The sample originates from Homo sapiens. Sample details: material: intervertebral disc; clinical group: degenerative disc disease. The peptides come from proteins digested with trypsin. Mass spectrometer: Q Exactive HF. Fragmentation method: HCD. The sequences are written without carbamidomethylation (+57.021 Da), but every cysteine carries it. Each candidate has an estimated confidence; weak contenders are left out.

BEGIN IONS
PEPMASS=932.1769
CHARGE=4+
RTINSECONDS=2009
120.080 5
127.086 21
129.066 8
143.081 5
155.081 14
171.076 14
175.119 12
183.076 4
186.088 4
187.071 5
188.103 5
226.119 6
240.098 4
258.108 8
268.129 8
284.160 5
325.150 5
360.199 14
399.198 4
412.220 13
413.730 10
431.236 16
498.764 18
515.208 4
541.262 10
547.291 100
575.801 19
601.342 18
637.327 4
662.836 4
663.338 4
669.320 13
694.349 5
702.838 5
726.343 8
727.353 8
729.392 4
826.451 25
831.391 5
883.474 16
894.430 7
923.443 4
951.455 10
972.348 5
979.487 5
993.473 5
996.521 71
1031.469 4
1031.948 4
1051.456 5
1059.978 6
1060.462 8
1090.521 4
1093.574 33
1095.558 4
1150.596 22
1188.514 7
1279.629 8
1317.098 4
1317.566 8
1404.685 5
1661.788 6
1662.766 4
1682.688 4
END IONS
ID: AGEP(ox)GLQGPAGPP(ox)GEKGEP(ox)GDDGP(ox)SGAEGPP(ox)GPQGLAGQR
Estimated probability: 0.65
Not ruled out: something else 0.35
Measured neutral mass: 3724.678 Da
Fragment annotation: [(175.119, "y1"), (360.199, "y3"), (431.236, "y4"), (601.342, "y6"), (729.392, "y7"), (826.451, "y8"), (413.730, "y8^2+"), (883.474, "y9"), (996.521, "y10"), (498.764, "y10^2+"), (1093.574, "y11"), (547.291, "y11^2+"), (1150.596, "y12"), (575.801, "y12^2+"), (1279.629, "y13"), (129.066, "b2"), (258.108, "b3"), (541.262, "b6"), (669.320, "b7"), (726.343, "b8"), (894.430, "b10"), (951.455, "b11"), (1661.788, "b18"), (831.391, "b18^2+"), (1188.514, "b26^2+"), (979.487, "y10-NH3"), (240.098, "b3-H2O"), (1051.456, "b23-NH3^2+"), (127.086, "int. GP-CO"), (143.081, "int. P(ox)G-CO"), (155.081, "int. GP"), (171.076, "int. P(ox)G"), (186.088, "int. QG"), (187.071, "int. GE"), (226.119, "int. PQ"), (268.129, "int. GPP(ox)"), (284.160, "int. P(ox)GL"), (325.150, "int. GPP(ox)G"), (412.220, "int. P(ox)GLQ"), (515.208, "int. P(ox)SGAEG")]